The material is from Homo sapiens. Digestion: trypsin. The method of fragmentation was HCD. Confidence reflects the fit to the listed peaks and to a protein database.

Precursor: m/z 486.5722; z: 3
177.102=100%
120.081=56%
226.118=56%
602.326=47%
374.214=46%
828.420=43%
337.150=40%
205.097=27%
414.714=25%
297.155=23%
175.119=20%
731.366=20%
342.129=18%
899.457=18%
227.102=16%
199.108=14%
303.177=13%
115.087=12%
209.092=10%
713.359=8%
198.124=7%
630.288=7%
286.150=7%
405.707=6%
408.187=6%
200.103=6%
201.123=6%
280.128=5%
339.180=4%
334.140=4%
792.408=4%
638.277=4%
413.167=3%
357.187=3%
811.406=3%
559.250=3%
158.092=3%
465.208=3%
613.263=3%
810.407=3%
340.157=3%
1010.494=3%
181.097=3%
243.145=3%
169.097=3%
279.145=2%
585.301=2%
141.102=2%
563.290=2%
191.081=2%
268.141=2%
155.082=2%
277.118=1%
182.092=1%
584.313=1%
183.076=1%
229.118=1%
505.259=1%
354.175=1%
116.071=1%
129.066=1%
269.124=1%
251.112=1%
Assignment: GFEPQAPEDLAQR
ID confidence: 0.99
PTMs: none
Formula: C63H96N18O22
Calculated monoisotopic mass: 1456.6947 Da
Mass error: +0.1 ppm
Neutral mass: 1456.695 Da
Order not fixed by the main ion series: G1-F2, P4-Q5, D9-L10
Peak assignments: y1 (175.119) | y2 (303.177) | y3 (374.214) | y5 (602.326) | y6 (731.366) | y7 (828.420) | y7²⁺ (414.714) | y8 (899.457) | b2 (205.097) | b3 (334.140) | b5 (559.250) | b6 (630.288) | y1-NH3 (158.092) | y2-NH3 (286.150) | y3-NH3 (357.187) | y5-H2O (584.313) | y5-NH3 (585.301) | y6-H2O (713.359) | y7-H2O (810.407) | y7-H2O²⁺ (405.707) | y9-NH3 (1010.494) | y9-H2O²⁺ (505.259) | b6-NH3 (613.263) | a2 (177.102) | internal-AP-CO (141.102) | internal-AP (169.097) | internal-PQ-CO (198.124) | internal-EP-CO (199.108) | internal-QA (200.103) | internal-DL-CO (201.123) | internal-EP-H2O (209.092) | internal-PQ (226.118) | internal-EP (227.102) | internal-DL (229.118) | internal-FE (277.118) | internal-PQA (297.155) | internal-PED (342.129) | internal-APED (413.167) | internal-PQAPED (638.277) | immonium F (120.081)